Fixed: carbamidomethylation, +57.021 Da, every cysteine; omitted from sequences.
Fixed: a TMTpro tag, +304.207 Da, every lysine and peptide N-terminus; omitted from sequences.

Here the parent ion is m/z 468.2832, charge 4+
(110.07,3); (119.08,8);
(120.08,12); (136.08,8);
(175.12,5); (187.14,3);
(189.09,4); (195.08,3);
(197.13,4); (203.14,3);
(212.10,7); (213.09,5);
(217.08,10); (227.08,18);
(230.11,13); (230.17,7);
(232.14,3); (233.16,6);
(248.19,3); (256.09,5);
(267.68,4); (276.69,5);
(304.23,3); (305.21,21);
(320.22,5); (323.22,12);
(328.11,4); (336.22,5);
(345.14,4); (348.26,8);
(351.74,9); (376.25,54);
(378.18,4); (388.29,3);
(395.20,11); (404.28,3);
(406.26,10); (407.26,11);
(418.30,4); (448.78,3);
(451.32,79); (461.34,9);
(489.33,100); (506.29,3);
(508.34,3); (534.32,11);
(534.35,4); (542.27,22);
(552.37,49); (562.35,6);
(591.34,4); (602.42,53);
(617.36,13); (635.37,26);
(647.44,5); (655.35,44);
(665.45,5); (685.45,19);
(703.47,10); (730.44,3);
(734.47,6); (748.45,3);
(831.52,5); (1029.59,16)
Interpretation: AILTQTDASLTK - 0.99
Modifications: only the fixed ones
Error: -1.7 ppm
Explained intensity: 61%
Bonds covered: 8 of 11
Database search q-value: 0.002
Peak annotations:
mz,ion
189.09,TD-CO internal
212.10,TQ-H2O internal
217.08,TD internal
230.11,TQ internal
267.68,y2-H2O++
276.69,y2++
305.21,intact tag
345.14,QTD internal
348.26,a1
376.25,b1
451.32,y1
461.34,a2
489.33,b2
534.35,y2-H2O
552.37,y2
602.42,b3
647.44,y3-H2O
665.45,y3
685.45,b4-H2O
703.47,b4
734.47,y4-H2O
831.52,b5
1029.59,b7-H2O

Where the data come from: Proteins were subjected to digestion with trypsin. Acquisition instrument: Orbitrap Exploris 480. The peak lists were processed by MaxQuant, which moves fragments of known charge to their 1+ m/z.